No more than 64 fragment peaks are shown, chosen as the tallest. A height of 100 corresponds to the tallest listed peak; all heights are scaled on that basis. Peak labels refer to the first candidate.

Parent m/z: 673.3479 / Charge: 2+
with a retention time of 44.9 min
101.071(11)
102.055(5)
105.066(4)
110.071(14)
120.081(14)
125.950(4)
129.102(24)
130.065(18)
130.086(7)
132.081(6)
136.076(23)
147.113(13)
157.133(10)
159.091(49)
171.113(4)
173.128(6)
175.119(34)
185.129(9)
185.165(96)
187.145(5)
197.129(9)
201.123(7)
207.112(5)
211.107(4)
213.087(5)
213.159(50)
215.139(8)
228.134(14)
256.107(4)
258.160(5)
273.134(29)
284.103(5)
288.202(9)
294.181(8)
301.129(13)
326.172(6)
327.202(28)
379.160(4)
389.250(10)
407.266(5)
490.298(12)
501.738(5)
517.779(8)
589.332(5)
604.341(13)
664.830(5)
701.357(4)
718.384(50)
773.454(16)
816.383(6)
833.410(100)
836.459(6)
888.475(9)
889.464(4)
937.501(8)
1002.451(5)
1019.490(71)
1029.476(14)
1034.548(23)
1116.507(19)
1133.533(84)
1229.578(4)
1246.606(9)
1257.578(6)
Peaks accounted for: 159.091 immonium W | 175.119 y(1) | 185.165 a(2) | 187.145 int(TI-28) | 197.129 int(TI-18) | 213.159 b(2) | 215.139 int(TI) | 228.134 int(LN) | 273.134 int(NW-28) | 288.202 y(2) | 301.129 int(NW) | 327.202 b(3) | 389.250 y(3) | 490.298 y(4) | 501.738 y(8)-17^2 | 604.341 y(5) | 664.830 precursor-17^2 | 701.357 y(6)-17 | 718.384 y(6) | 816.383 y(7)-17 | 833.410 y(7) | 1019.490 y(8) | 1116.507 y(9)-17 | 1133.533 y(9) | 1246.606 y(10)
Best hit: VLNWDNNTTIR
Match confidence: 99%
Lower-ranked matches: none found
Modified residues: none | Elemental formula: C58H92N18O19 | Calculated monoisotopic mass: 1344.6786 Da | Error: +2.0 ppm | Share of listed intensity explained: 68% | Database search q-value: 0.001

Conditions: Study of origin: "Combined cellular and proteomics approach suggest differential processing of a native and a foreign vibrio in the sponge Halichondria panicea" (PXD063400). The sample was digested using trypsin. Setup: Q Exactive Plus, HCD.